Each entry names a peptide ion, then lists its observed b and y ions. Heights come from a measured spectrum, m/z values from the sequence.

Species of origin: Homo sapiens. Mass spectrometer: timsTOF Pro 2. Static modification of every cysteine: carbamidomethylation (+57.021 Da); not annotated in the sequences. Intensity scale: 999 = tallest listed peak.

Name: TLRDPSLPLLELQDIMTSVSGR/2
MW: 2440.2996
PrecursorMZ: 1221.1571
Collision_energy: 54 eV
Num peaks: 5
486.267 988 b4
737.361 715 y7
850.445 659 y8
1206.615 999 y11
1591.869 261 b14

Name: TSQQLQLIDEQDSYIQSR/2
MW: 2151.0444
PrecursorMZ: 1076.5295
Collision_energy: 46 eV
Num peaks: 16
262.151 691 y2
317.146 375 b3
390.210 610 y3
445.204 602 b4
503.294 264 y4
558.288 514 b5
686.347 999 b6
753.389 257 y6
799.431 360 b7
912.515 742 b8
996.474 521 y8
1125.517 323 y9
1240.544 683 y10
1353.628 845 y11
1399.670 66 b12
1594.771 345 y13

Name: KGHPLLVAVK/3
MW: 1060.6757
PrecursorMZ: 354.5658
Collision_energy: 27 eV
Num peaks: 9
246.181 789 y2
317.218 463 y3
323.183 912 b3
416.287 999 y4
420.235 456 b4
529.371 492 y5
533.319 420 b5
646.404 833 b6
739.508 456 y7

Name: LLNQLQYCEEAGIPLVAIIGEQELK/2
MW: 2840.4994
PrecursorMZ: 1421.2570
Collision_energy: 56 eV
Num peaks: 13
389.239 999 y3
582.361 773 b5
703.362 530 y6
710.420 521 b6
816.446 452 y7
873.483 556 b7
929.530 487 y8
1000.567 235 y9
1162.556 487 b9
1309.773 782 y12
1362.636 660 b11
1479.878 261 y14
1532.741 999 b13

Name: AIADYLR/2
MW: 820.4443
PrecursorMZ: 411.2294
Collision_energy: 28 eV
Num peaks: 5
288.203 219 y2
451.266 256 y3
566.293 214 y4
637.330 999 y5
750.414 154 y6

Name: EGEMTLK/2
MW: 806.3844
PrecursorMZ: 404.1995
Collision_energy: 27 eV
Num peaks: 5
316.114 633 b3
361.245 999 y3
492.285 724 y4
621.328 624 y5
678.349 524 y6

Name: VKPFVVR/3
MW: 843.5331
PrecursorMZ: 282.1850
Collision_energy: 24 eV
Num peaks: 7
274.187 372 y2
309.192 639 y5 2+
373.240 570 y6 2+
373.256 688 y3
472.292 285 b4
520.324 798 y4
617.377 999 y5

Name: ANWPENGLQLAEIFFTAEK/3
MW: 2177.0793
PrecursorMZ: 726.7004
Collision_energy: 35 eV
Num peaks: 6
448.240 745 y4
595.309 254 y5
855.441 549 y15 2+
903.967 999 y16 2+
1055.541 598 y9
1168.625 369 y10